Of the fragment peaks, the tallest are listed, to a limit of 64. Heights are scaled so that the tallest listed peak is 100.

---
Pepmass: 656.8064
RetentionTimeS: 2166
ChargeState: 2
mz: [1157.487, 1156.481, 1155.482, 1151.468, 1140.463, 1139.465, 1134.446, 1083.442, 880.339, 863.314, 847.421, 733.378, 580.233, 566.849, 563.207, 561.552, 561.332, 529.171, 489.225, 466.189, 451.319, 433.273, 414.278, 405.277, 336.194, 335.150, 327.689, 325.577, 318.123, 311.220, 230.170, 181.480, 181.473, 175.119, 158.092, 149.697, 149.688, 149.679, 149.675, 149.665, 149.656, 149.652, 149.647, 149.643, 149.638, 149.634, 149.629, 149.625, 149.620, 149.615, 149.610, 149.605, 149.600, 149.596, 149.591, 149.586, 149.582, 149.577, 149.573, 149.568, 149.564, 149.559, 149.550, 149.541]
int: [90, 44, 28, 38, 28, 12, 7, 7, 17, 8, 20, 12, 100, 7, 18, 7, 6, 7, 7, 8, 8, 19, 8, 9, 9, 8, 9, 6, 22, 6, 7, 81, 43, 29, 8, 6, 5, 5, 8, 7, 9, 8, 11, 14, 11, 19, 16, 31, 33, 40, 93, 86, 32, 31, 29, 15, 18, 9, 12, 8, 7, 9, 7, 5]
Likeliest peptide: (tmtpro)-QQGDNMC(cam)R
Probability correct: 99%
Modified residues: a TMTpro tag on the N-terminus and carbamidomethylation on C7
Formula: C44[13C]7H86N16[15N]2O18S2
Precursor mass error: -0.2 ppm
Share of listed intensity explained: 21%
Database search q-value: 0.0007
Measured neutral mass: 1311.598 Da
Residues whose order the peaks leave open: G3-D4
Ions assigned: 175.119 -> y1, 335.150 -> y2, 466.189 -> y3, 580.233 -> y4, 880.339 -> y7, 433.273 -> b1, 561.332 -> b2, 733.378 -> b4, 847.421 -> b5, 158.092 -> y1-NH3, 318.123 -> y2-NH3, 563.207 -> y4-NH3, 863.314 -> y7-NH3, 405.277 -> a1

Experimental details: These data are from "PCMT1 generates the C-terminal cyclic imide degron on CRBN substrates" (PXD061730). Species in the dataset: Homo sapiens and Mus musculus. Conditions of this sample: run type: fraction series; material: hippocampus; tmt channels: wild type and Crbn knockout mice (4 each); fraction: 7. Proteolysis was carried out with trypsin. The instrument was Orbitrap Eclipse, and the fragmentation method was HCD.